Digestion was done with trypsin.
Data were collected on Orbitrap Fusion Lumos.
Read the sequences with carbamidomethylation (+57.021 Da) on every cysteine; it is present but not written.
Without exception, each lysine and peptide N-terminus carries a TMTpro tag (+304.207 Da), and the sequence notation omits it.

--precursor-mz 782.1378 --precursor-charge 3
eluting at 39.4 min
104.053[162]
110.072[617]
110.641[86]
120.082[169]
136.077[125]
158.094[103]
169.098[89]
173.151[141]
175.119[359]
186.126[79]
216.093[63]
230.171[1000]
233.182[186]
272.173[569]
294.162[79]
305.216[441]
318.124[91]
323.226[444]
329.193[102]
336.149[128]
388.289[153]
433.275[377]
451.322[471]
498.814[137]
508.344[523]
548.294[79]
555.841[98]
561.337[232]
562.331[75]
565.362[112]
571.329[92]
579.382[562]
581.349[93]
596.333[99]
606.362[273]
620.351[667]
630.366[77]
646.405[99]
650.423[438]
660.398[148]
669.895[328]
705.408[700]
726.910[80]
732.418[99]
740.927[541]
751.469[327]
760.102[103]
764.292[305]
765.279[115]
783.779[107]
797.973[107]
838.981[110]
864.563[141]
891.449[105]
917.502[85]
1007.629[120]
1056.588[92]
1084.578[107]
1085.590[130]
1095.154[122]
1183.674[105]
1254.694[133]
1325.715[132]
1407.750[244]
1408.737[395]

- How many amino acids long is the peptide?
  14 amino acid residues.

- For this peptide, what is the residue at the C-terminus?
  Lysine (K)

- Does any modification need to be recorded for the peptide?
  Modifications to report: none.

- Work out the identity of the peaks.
  y1 (451.322); y2 (508.344); y3 (579.382); y4 (650.423); y5 (751.469); y6 (864.563); b1 (433.275); b3 2+ (498.814); b4 2+ (555.841); b5 2+ (620.351); b6 2+ (669.895); b7 2+ (705.408); b8 2+ (740.927); b8-NH3 2+ (732.418); b10-H2O 2+ (838.981); imm M (104.053); whole tag (305.216)

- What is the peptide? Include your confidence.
  QMKNEVAALTAAGK [99%]

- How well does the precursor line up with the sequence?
  Theoretical m/z 782.1328; mass error +6.4 ppm.

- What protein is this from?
  ATP synthase F(1) complex subunit gamma, mitochondrial (Atp5f1c, Q91VR2), residues 113 to 126.